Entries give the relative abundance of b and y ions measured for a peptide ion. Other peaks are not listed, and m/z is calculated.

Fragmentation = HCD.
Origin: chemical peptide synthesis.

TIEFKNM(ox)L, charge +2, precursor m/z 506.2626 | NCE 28
797.386;999 y6+
215.139;563 b2+
668.344;310 y5+
733.388;211 b6+
521.275;197 y4+
393.180;169 y3+
344.182;56 b3+
279.137;28 y2+
310.176;28 b5++